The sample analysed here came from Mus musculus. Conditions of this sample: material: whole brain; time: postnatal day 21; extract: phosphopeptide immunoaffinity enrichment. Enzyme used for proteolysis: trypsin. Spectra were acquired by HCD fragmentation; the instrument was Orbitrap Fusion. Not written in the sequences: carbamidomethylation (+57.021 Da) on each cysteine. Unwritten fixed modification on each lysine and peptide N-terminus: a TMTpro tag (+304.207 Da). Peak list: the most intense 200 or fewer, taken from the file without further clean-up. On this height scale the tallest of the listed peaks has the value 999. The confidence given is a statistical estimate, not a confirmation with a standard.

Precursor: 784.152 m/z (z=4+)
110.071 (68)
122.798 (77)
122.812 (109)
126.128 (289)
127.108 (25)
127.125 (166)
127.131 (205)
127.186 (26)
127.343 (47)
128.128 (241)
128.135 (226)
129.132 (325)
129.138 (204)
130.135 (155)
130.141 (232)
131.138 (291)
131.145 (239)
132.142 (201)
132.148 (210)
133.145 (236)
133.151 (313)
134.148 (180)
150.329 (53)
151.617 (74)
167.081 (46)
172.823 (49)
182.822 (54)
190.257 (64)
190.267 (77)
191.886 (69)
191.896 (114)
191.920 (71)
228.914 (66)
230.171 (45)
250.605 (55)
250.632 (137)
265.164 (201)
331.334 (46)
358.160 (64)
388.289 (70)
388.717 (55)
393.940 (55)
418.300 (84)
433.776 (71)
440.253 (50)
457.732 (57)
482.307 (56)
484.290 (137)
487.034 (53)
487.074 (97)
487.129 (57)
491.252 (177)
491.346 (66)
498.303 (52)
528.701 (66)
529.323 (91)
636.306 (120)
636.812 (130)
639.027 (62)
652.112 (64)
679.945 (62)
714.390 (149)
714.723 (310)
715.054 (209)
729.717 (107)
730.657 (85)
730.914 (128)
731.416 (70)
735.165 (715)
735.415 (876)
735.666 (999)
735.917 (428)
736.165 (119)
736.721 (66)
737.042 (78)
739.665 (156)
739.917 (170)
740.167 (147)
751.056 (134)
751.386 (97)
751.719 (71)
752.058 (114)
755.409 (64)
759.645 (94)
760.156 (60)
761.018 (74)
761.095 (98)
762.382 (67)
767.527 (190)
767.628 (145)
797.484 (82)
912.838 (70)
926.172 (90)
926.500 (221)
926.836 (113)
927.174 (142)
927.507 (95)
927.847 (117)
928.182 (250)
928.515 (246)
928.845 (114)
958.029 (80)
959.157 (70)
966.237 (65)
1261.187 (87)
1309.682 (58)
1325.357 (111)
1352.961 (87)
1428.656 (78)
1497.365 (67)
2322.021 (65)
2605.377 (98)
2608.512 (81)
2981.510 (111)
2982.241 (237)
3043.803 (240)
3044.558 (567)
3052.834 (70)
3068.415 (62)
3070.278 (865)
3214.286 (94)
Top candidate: ILGS(+79.97)AS(+79.97)PEEEQEKPILDRPTR
Certainty: 90%
Molecular formula: C117[13C]14H221N31[15N]4O48P2; Protein match: SUZ RNA-binding domain-containing (Szrd1, Q6NXN1); Position in protein: 102-122; Species: Mus musculus
Peaks accounted for: 126.128 (reporter), 127.125 (reporter), 127.131 (reporter), 128.128 (reporter), 128.135 (reporter), 129.132 (reporter), 129.138 (reporter), 130.135 (reporter), 130.141 (reporter), 131.138 (reporter), 131.145 (reporter), 132.142 (reporter), 132.148 (reporter), 133.145 (reporter), 133.151 (reporter), 134.148 (reporter), 265.164 (y4++), 418.300 (b1+), 484.290 (y8++), 529.323 (y4+), 639.027 (y13+++), 714.390 (y15+++), 714.723 (y15+++ 13C), 715.054 (y15+++ 13C2), 755.409 (b4+), 958.029 (y13++)